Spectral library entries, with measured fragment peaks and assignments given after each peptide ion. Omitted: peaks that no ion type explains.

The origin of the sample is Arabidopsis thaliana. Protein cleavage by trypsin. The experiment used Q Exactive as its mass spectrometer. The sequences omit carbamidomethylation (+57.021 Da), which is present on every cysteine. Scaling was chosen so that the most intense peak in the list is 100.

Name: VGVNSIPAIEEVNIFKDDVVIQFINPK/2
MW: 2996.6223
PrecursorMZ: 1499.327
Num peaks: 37
129.103 13 a2
169.098 12 int PA
244.166 40 y2
271.141 16 int GVN
282.182 23 int IPA
297.157 16 int NSI-H2O
315.168 11 int NSI
341.186 15 y3-NH3
358.210 49 y3
370.210 21 b4
411.229 20 int PAIE
412.224 11 int NSIP
439.227 23 b5-H2O
457.243 24 b5
540.268 24 int PAIEE
542.336 24 a6
552.317 46 b6-H2O
570.327 23 b6
618.365 31 y5
639.339 22 int PAIEEV
746.423 35 y6
859.508 25 y7
958.578 16 y8
1057.649 18 y9
1172.665 24 y10
1205.663 10 y21-H2O²⁺
1214.657 100 y21²⁺
1287.702 24 y11
1415.797 24 y12
1490.806 11 precursor-NH3²⁺
1562.868 42 y13
1675.939 10 y14
1789.997 28 y15
1889.071 12 y16
2147.146 20 y18
2411.285 13 y21-NH3
2428.300 78 y21
Confidence: high

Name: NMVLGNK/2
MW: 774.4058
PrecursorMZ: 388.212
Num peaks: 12
129.103 92 y1-H2O
130.087 24 y1-NH3
147.113 48 y1
218.097 52 a2
229.065 10 b2-NH3
244.131 7 y2-NH3
246.092 22 b2
261.157 25 y2
318.179 72 y3
345.160 9 b3
431.264 100 y4
530.332 71 y5
Confidence: high